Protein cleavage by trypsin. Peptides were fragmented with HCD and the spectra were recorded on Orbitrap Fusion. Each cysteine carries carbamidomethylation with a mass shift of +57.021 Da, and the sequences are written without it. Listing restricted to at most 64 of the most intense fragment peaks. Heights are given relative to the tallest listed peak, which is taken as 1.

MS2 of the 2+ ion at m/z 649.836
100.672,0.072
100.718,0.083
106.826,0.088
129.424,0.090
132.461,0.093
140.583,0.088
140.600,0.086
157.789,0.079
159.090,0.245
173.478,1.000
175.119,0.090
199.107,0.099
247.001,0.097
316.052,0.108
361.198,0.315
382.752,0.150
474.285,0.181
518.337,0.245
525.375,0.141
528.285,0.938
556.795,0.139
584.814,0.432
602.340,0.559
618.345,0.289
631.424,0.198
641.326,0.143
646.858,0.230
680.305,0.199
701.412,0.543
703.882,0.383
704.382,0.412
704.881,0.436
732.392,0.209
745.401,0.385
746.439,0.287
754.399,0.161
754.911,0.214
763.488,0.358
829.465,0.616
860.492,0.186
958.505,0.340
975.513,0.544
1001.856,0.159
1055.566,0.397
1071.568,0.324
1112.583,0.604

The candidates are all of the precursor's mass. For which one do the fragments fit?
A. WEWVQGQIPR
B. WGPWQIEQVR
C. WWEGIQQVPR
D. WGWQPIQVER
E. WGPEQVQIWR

Which one? E, WGPEQVQIWR. The b and y ions that match come to 3 for A, 6 for B, 3 for C, 5 for D and 11 for E.

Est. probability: 0.99
Annotation:
  159.09 imm. W
  175.12 y1
  361.20 y2
  474.29 y3
  528.29 y8 2+
  556.80 y9 2+
  602.34 y4
  641.33 prec-NH3 2+
  680.31 b6-NH3
  701.41 y5
  829.47 y6
  958.51 y7
  1055.57 y8
  1112.58 y9